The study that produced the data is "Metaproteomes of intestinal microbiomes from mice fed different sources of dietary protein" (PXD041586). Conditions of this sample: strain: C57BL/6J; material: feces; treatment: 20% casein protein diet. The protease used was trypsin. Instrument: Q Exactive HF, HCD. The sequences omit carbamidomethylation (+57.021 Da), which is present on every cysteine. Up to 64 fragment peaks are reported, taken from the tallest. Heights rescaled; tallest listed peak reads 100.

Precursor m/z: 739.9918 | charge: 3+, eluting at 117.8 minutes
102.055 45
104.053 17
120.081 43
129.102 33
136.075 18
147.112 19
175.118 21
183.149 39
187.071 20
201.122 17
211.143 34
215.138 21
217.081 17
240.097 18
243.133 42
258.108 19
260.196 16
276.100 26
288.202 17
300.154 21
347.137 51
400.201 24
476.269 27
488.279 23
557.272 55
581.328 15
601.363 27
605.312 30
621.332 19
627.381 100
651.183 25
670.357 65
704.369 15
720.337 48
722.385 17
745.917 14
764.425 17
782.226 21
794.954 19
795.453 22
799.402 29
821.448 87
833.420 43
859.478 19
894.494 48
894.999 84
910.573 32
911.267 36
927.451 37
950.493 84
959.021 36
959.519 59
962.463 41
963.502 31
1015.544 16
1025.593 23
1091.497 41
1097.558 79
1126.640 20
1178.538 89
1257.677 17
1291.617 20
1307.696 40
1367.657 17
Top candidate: CCESNMEPLFEGYIEALR
P(correct): 0.99
Chemical formula: C94H144N24O32S3; Theoretical neutral mass: 2216.9541 Da; Error: -0.2 ppm; Share of listed intensity explained: 28%; Bonds covered: 11 of 17; Precursor neutral mass: 2216.954 Da
Fragment ions:
102.055 45 imm. E
104.053 17 imm. M
120.081 43 imm. F
129.102 33 ?
136.075 18 imm. Y
147.112 19 ?
175.118 21 y1
183.149 39 ?
187.071 20 ?
201.122 17 ?
211.143 34 ?
215.138 21 ?
217.081 17 ?
240.097 18 ?
243.133 42 ?
258.108 19 ?
260.196 16 ?
276.100 26 ?
288.202 17 y2
300.154 21 ?
347.137 51 ?
400.201 24 ?
476.269 27 ?
488.279 23 y4
557.272 55 ?
581.328 15 ?
601.363 27 y5
605.312 30 ?
621.332 19 ?
627.381 100 ?
651.183 25 b5
670.357 65 ?
704.369 15 ?
720.337 48 ?
722.385 17 ?
745.917 14 ?
764.425 17 y6
782.226 21 b6
794.954 19 ?
795.453 22 ?
799.402 29 ?
821.448 87 y7
833.420 43 ?
859.478 19 ?
894.494 48 ?
894.999 84 ?
910.573 32 ?
911.267 36 b7
927.451 37 ?
950.493 84 y8
959.021 36 ?
959.519 59 ?
962.463 41 ?
963.502 31 ?
1015.544 16 ?
1025.593 23 ?
1091.497 41 ?
1097.558 79 y9
1126.640 20 ?
1178.538 89 ?
1257.677 17 ?
1291.617 20 ?
1307.696 40 y11
1367.657 17 ?
Likely interfering peptide: HEIIQTLQMTDGLIPLEIR/3 at m/z 740.74, with b5 621.332, y5 627.381, b6 722.385, y8 910.573, y9 1025.593, y10 1126.640, y11 1257.677, b12 1367.657